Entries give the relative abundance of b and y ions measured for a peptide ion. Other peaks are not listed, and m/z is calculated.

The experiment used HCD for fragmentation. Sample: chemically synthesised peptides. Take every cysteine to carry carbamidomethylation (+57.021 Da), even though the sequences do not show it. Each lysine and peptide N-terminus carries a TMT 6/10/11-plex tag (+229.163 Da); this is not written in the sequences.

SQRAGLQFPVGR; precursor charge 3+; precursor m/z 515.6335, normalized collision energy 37
m=175.1190;h=529 = y1
m=214.6344;h=90 = y4²⁺
m=232.1404;h=100 = y2
m=301.1846;h=150 = b3²⁺
m=317.2022;h=70 = b1
m=331.2088;h=80 = y3
m=365.2139;h=60 = b5²⁺
m=421.7559;h=120 = b6²⁺
m=428.2616;h=919 = y4
m=445.2608;h=140 = b2
m=485.7852;h=879 = b7²⁺
m=559.3194;h=999 = b8²⁺
m=575.3300;h=599 = y5
m=607.8458;h=350 = b9²⁺
m=614.8491;h=40 = y11²⁺
m=657.3800;h=270 = b10²⁺
m=685.8907;h=370 = b11²⁺
m=703.3886;h=400 = y6
m=816.4727;h=140 = y7
m=842.5046;h=70 = b6
m=873.4941;h=350 = y8
m=944.5312;h=400 = y9
m=970.5632;h=140 = b7
m=1117.6316;h=70 = b8

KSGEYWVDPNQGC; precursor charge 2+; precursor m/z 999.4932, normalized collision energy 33
m=179.0485;h=150 = y1
m=236.0699;h=60 = y2
m=364.1285;h=130 = y3
m=478.1714;h=60 = y4
m=575.2242;h=410 = y5
m=587.4281;h=110 = b1
m=605.3370;h=250 = b6²⁺
m=654.8713;h=130 = b7²⁺
m=674.4601;h=30 = b2
m=690.2512;h=70 = y6
m=712.3847;h=999 = b8²⁺
m=731.4816;h=20 = b3
m=760.9111;h=30 = b9²⁺
m=817.9326;h=60 = b10²⁺
m=860.5242;h=90 = b4
m=881.9619;h=50 = b11²⁺
m=910.4726;h=20 = b12²⁺
m=1023.5875;h=110 = b5
m=1209.6669;h=120 = b6
m=1308.7352;h=90 = b7
m=1423.7622;h=190 = b8

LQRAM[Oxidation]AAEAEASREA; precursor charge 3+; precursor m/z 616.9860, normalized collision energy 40
m=219.0975;h=61 = y2
m=314.2106;h=439 = b3²⁺
m=343.2543;h=394 = b1
m=349.7292;h=106 = b4²⁺
m=375.1987;h=121 = y3
m=423.2469;h=76 = b5²⁺
m=458.7654;h=45 = b6²⁺
m=462.2307;h=318 = y4
m=471.3128;h=363 = b2
m=494.2840;h=61 = b7²⁺
m=533.2678;h=999 = y5
m=558.8053;h=272 = b8²⁺
m=594.3239;h=242 = b9²⁺
m=658.8452;h=515 = b10²⁺
m=662.3104;h=515 = y6
m=694.3637;h=136 = b11²⁺
m=733.3475;h=969 = y7
m=737.8797;h=45 = b12²⁺
m=815.9302;h=802 = b13²⁺
m=862.3901;h=696 = y8
m=933.4272;h=560 = y9
m=1004.4644;h=409 = y10

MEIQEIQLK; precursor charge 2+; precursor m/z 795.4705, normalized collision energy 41
m=361.2107;h=410 = b1
m=376.2757;h=470 = y1
m=489.3598;h=260 = y2
m=490.2533;h=999 = b2
m=603.3373;h=370 = b3
m=617.4184;h=190 = y3
m=730.5024;h=120 = y4
m=731.3959;h=430 = b4
m=859.5450;h=50 = y5
m=860.4385;h=579 = b5
m=973.5226;h=140 = b6
m=987.6036;h=50 = y6
m=1100.6876;h=30 = y7
m=1101.5812;h=90 = b7
m=1214.6653;h=20 = b8
m=1229.7302;h=20 = y8

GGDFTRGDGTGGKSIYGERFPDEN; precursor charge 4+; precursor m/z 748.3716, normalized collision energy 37
m=133.0608;h=60 = y1
m=287.1917;h=30 = b1
m=344.2131;h=30 = b2
m=377.1303;h=20 = y3
m=432.2323;h=170 = b6²⁺
m=459.2401;h=999 = b3
m=460.7430;h=20 = b7²⁺
m=474.1831;h=150 = y4
m=518.2565;h=929 = b8²⁺
m=546.7672;h=30 = b9²⁺
m=555.6301;h=80 = b13³⁺
m=584.6407;h=140 = b14³⁺
m=606.3085;h=220 = b4
m=621.2515;h=70 = y5
m=622.3354;h=230 = b15³⁺
m=625.8018;h=20 = b11²⁺
m=676.6899;h=140 = b16³⁺
m=695.6970;h=50 = b17³⁺
m=707.3562;h=100 = b5
m=738.7112;h=210 = b18³⁺
m=777.3526;h=80 = y6
m=790.7449;h=30 = b19³⁺
m=844.7487;h=300 = y21³⁺
m=899.4521;h=80 = y14²⁺
m=902.0982;h=30 = y23³⁺
m=910.4610;h=30 = b22³⁺
m=963.4166;h=70 = y8
m=978.4866;h=200 = y16²⁺
m=1036.0001;h=20 = y17²⁺
m=1064.5109;h=60 = y18²⁺
m=1126.4800;h=80 = y9

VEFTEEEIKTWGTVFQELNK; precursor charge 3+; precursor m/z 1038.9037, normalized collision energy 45
m=329.2386;h=759 = b1
m=376.2757;h=709 = y1
m=458.2812;h=999 = b2
m=490.3187;h=420 = y2
m=603.4027;h=320 = y3
m=605.3496;h=400 = b3
m=706.3973;h=280 = b4
m=732.4453;h=180 = y4
m=782.4371;h=90 = b9²⁺
m=832.9610;h=50 = b10²⁺
m=835.4399;h=350 = b5
m=860.5039;h=100 = y5
m=954.5114;h=60 = b12²⁺
m=964.4825;h=500 = b6
m=1005.0352;h=80 = b13²⁺
m=1007.5723;h=140 = y6
m=1093.5251;h=609 = b7
m=1206.6091;h=230 = b8
m=1264.7098;h=60 = y9

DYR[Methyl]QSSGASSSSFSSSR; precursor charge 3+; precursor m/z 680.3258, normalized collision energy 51
m=175.1190;h=549 = y1
m=262.1510;h=130 = y2
m=339.6923;h=40 = b3²⁺
m=345.1971;h=999 = b1
m=349.1830;h=110 = y3
m=436.2150;h=220 = y4
m=508.2605;h=330 = b2
m=519.2643;h=120 = b7²⁺
m=554.7828;h=120 = b8²⁺
m=583.2834;h=120 = y5
m=598.2989;h=100 = b9²⁺
m=641.8149;h=70 = b10²⁺
m=670.3155;h=130 = y6
m=678.3773;h=70 = b3
m=685.3309;h=50 = b11²⁺
m=757.3475;h=90 = y7
m=844.3795;h=100 = y8
m=931.4116;h=50 = y9
m=1059.4701;h=60 = y11
m=1146.5022;h=40 = y12
m=1233.5342;h=50 = y13

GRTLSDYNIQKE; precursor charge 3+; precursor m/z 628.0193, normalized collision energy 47
m=148.0604;h=10 = y1
m=222.1500;h=80 = b2²⁺
m=272.6739;h=40 = b3²⁺
m=287.1917;h=40 = b1
m=329.2159;h=20 = b4²⁺
m=372.7319;h=60 = b5²⁺
m=430.2454;h=999 = b6²⁺
m=430.7556;h=290 = y5²⁺
m=443.2928;h=40 = b2
m=505.3183;h=270 = y2
m=511.7770;h=70 = b7²⁺
m=512.2872;h=20 = y6²⁺
m=544.3405;h=20 = b3
m=568.7985;h=200 = b8²⁺
m=569.8007;h=20 = y7²⁺
m=625.3406;h=20 = b9²⁺
m=633.3769;h=150 = y3
m=657.4245;h=10 = b4
m=744.4565;h=30 = b5
m=746.4610;h=50 = y4
m=798.4332;h=10 = y11²⁺
m=859.4835;h=240 = b6
m=860.5039;h=90 = y5
m=1022.5468;h=30 = b7
m=1023.5672;h=20 = y6
m=1136.5897;h=100 = b8
m=1138.5941;h=10 = y7
m=1249.6738;h=10 = b9

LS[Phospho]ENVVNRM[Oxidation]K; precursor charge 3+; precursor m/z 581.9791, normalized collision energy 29
m=343.2543;h=549 = b1
m=376.2757;h=629 = y1
m=397.2312;h=130 = y4²⁺
m=446.7654;h=310 = y5²⁺
m=496.2997;h=300 = y6²⁺
m=510.2526;h=220 = b2
m=523.3112;h=350 = y2
m=553.3211;h=769 = y7²⁺
m=611.3132;h=350 = b8²⁺
m=617.8424;h=999 = y8²⁺
m=639.2952;h=150 = b3
m=684.8309;h=120 = b9²⁺
m=701.3416;h=130 = y9²⁺
m=753.3381;h=380 = b4
m=852.4066;h=470 = b5
m=951.4750;h=140 = b6
m=1065.5179;h=80 = b7

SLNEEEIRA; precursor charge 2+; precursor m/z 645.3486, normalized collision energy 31
m=246.1561;h=21 = y2
m=317.2022;h=104 = b1
m=359.2401;h=614 = y3
m=430.2863;h=94 = b2
m=488.2827;h=114 = y4
m=544.3292;h=94 = b3
m=600.8247;h=281 = b8²⁺
m=617.3253;h=156 = y5
m=673.3718;h=281 = b4
m=746.3679;h=42 = y6
m=802.4144;h=343 = b5
m=860.4108;h=94 = y7
m=931.4570;h=999 = b6
m=973.4949;h=94 = y8
m=1044.5410;h=114 = b7

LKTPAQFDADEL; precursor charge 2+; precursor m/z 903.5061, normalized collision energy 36
m=132.1019;h=20 = y1
m=261.1445;h=10 = y2
m=343.2543;h=90 = b1
m=549.3578;h=470 = b6²⁺
m=622.8920;h=130 = b7²⁺
m=680.4055;h=999 = b8²⁺
m=700.5121;h=140 = b2
m=715.9240;h=150 = b9²⁺
m=773.4375;h=639 = b10²⁺
m=801.5599;h=140 = b3
m=837.9588;h=140 = b11²⁺
m=969.6497;h=60 = b5
m=1005.4524;h=20 = y9
m=1097.7083;h=70 = b6
m=1244.7767;h=10 = b7
m=1359.8037;h=40 = b8

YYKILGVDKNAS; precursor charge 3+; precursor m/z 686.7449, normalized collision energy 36
m=393.2336;h=500 = b1
m=457.2810;h=833 = b3²⁺
m=513.8231;h=999 = b4²⁺
m=570.3651;h=666 = b5²⁺
m=598.8758;h=333 = b6²⁺
m=648.3878;h=999 = y4
m=705.9235;h=833 = b8²⁺
m=763.4147;h=333 = y5
m=833.5006;h=333 = y11²⁺
m=919.5046;h=500 = y7
m=1032.5887;h=333 = y8

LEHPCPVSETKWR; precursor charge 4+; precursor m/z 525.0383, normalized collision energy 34
m=175.1190;h=200 = y1
m=305.1815;h=70 = b3²⁺
m=343.2543;h=50 = b1
m=410.2556;h=40 = y4²⁺
m=411.2381;h=20 = y8³⁺
m=433.7232;h=60 = b5²⁺
m=464.5816;h=30 = y9³⁺
m=472.2969;h=310 = b2
m=496.9325;h=180 = y10³⁺
m=518.2928;h=110 = y6²⁺
m=531.7838;h=10 = b7²⁺
m=567.8271;h=60 = y7²⁺
m=579.6517;h=10 = b11³⁺
m=609.3558;h=380 = b3
m=616.3535;h=999 = y8²⁺
m=696.3688;h=130 = y9²⁺
m=744.8951;h=70 = y10²⁺
m=1035.5785;h=10 = y6

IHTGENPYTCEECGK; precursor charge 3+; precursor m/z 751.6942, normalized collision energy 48
m=217.1522;h=10 = y2²⁺
m=240.6602;h=300 = b2²⁺
m=291.1841;h=220 = b3²⁺
m=319.6948;h=310 = b4²⁺
m=343.2543;h=999 = b1
m=376.2757;h=280 = y1
m=384.2161;h=370 = b5²⁺
m=433.2972;h=629 = y2
m=441.2375;h=589 = b6²⁺
m=480.3132;h=919 = b2
m=489.7639;h=140 = b7²⁺
m=581.3608;h=210 = b3
m=593.3278;h=410 = y3
m=638.3823;h=200 = b4
m=722.3704;h=170 = y4
m=767.4249;h=240 = b5
m=851.4130;h=90 = y5
m=881.4678;h=340 = b6
m=1011.4437;h=50 = y6
m=1112.4913;h=40 = y7